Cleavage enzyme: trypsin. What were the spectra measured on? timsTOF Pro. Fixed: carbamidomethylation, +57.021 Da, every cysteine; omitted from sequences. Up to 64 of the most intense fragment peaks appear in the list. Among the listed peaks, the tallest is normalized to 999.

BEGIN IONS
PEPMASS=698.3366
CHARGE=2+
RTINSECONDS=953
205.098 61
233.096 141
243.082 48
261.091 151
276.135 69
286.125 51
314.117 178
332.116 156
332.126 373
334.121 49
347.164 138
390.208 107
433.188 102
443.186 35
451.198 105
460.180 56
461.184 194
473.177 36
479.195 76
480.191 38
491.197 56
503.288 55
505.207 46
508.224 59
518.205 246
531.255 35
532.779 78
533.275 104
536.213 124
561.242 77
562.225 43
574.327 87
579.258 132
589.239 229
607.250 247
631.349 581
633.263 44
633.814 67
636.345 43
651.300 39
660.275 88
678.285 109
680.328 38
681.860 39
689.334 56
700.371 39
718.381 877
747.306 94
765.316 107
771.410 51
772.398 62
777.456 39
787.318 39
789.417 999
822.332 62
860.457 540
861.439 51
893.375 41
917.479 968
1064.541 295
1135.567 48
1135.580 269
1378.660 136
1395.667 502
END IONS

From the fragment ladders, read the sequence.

Since the precursor at m/z 698.3366 has charge 2+, its neutral mass is 1394.659 Da.

y series from the C-terminal end, starting value H2O + H+ (19.018):
y(n) 390.208: +371.190 = an open gap
y(n) 503.288: +113.080 = L/I
y(n) 574.327: +71.039 = A
y(n) 631.349: +57.022 = G
y(n) 718.381: +87.032 = S
y(n) 789.417: +71.036 = A
y(n) 860.457: +71.040 = A
y(n) 917.479: +57.022 = G
y(n) 1064.541: +147.062 = F
y(n) 1135.580: +71.039 = A
Gap between the last y ion and the whole peptide (MH+): 260.09 = tentatively E + M, order unknown

b series, N-terminal residue first, counted from a proton (1.007):
b2 261.091: +260.084 = tentatively E + M, order unknown
b3 332.126: +71.035 = A
b4 479.195: +147.069 = F
b5 536.213: +57.018 = G
b6 607.250: +71.037 = A
b7 678.285: +71.035 = A
b8 765.316: +87.031 = S
b9 822.332: +57.016 = G
b10 893.375: +71.043 = A

Partial sequence: <gap 260.084>AFGAASGAL<gap 371.190>. L stands for leucine or isoleucine, which have the same mass.

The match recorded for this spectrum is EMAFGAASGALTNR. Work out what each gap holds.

260.084 = EM (calculated 260.083)
371.190 = TNR (calculated 371.192)
Whole peptide: calculated 1394.661 Da, measured 1394.659.

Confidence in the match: high
Annotated peaks: 390.208 y3, 503.288 y4, 574.327 y5, 631.349 y6, 718.381 y7, 789.417 y8, 860.457 y9, 917.479 y10, 1064.541 y11, 532.779 y11²⁺, 1135.580 y12, 633.814 y13²⁺, 261.091 b2, 332.126 b3, 479.195 b4, 536.213 b5, 607.250 b6, 678.285 b7, 765.316 b8, 822.332 b9, 893.375 b10, 700.371 y7-H2O, 771.410 y8-H2O, 772.398 y8-NH3, 243.082 b2-H2O, 314.117 b3-H2O, 461.184 b4-H2O, 518.205 b5-H2O, 589.239 b6-H2O, 660.275 b7-H2O, 747.306 b8-H2O, 233.096 a2, 451.198 a4, 508.224 a5, 579.258 a6, 689.334 precursor-H2O²⁺, 1395.667 precursor, 205.098 int(FG), 276.135 int(AFG)